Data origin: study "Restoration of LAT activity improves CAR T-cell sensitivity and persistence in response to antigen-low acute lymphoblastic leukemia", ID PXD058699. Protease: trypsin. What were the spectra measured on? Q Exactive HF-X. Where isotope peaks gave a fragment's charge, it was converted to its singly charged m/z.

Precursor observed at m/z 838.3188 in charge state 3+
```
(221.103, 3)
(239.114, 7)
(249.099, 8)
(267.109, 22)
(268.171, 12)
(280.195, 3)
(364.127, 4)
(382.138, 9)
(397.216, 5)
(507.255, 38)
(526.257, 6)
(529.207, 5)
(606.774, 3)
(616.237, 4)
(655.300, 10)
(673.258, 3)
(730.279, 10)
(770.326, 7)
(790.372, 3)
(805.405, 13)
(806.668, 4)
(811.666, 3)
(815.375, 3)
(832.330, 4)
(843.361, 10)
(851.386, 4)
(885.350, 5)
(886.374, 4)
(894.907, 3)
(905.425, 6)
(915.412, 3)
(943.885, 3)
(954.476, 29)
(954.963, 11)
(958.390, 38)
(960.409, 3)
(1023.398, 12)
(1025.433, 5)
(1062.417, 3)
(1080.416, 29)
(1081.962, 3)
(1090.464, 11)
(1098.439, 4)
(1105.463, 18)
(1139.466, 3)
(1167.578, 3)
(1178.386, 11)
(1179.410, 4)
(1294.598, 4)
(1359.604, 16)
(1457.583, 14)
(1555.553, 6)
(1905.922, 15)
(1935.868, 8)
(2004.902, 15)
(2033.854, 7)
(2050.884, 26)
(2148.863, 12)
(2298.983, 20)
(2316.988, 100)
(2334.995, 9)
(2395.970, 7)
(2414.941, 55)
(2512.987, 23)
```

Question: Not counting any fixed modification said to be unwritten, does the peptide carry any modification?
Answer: Yes. On the peptide: a SILAC label on K11, phosphorylation on S13, phosphorylation on S14 and a heavy SILAC label on R21.

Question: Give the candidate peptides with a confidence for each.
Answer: HEDFSGGIDFK(+4.03)GS(+79.97)S(+79.97)DDEEESR(+6.02) 99%

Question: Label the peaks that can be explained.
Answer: 239.114 = a(2), 249.099 = b(2)-H2O, 267.109 = b(2), 268.171 = y(2), 364.127 = b(3)-H2O, 382.138 = b(3), 397.216 = y(3), 526.257 = y(4), 529.207 = b(4), 616.237 = b(5), 655.300 = y(5), 673.258 = b(6), 730.279 = b(7), 770.326 = y(6), 815.375 = a(8), 843.361 = b(8), 885.350 = y(7), 943.885 = y(17)-H3PO4++, 958.390 = b(9), 1105.463 = b(10), 1139.466 = y(20)-H3PO4++, 1178.386 = y(10)-H3PO4, 1294.598 = b(12), 1457.583 = y(12)-H3PO4, 1555.553 = y(12), 2033.854 = y(18)-H3PO4, 2148.863 = y(19)-H3PO4

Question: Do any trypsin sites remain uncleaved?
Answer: The peptide contains none.

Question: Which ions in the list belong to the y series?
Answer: y2, y3, y4, y5, y6, y7 and y12.

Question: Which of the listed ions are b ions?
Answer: b2, b3, b4, b5, b6, b7, b8, b9, b10 and b12.